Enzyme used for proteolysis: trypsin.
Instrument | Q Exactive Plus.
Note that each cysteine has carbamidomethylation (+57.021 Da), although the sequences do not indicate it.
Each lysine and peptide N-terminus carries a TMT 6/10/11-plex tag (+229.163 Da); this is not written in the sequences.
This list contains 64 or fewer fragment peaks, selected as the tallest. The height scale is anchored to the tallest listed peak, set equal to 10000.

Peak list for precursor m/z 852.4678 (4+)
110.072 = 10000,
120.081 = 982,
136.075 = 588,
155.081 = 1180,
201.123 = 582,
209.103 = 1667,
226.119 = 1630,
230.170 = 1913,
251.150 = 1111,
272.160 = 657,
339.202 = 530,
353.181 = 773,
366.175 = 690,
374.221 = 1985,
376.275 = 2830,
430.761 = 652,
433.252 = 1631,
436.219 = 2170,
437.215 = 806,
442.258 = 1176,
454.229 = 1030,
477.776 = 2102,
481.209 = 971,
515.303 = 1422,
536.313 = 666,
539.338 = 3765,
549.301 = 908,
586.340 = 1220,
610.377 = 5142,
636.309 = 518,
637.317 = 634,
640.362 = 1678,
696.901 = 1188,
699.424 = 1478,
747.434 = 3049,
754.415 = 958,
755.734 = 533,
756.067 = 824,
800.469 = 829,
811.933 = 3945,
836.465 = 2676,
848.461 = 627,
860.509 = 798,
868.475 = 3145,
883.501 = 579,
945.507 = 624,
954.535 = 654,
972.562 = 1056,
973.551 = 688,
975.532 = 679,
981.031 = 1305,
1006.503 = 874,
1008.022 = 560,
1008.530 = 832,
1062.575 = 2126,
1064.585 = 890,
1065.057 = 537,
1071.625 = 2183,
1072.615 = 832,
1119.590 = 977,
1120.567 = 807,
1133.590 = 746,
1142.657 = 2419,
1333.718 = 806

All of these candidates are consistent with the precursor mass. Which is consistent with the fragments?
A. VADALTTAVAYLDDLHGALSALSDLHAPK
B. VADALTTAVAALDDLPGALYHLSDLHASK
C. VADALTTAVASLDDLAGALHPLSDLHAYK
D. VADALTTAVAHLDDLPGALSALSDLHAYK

Candidate D.

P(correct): 99%
Fragment annotation:
110.072	H immonium
610.377	y3
811.933	b14++
539.338	y2
868.475	b15++
747.434	y4
376.275	y1
836.465	y14++
1142.657	b10
1071.625	b9
1062.575	y7
374.221	y4++
230.170	intact tag
640.362	b11++
209.103	internal AH
226.119	internal PGA
699.424	b5
515.303	b3
981.031	b18++
586.340	b4
696.901	b12++
155.081	internal PG
251.150	internal HL
972.562	b8
754.415	b13++
1064.585	y18++
1008.530	y17++ iso1
800.469	b6
756.067	y19+++ iso1
437.215	internal AHLD
1333.718	y10
860.509	y5
366.175	internal HLD
975.532	y6
272.160	internal TAV
954.535	b8-H2O
430.761	y5++
945.507	b17++
136.075	Y immonium
201.123	internal LS
883.501	b7-H2O
1008.022	y17++
755.734	y19+++
339.202	internal LPGA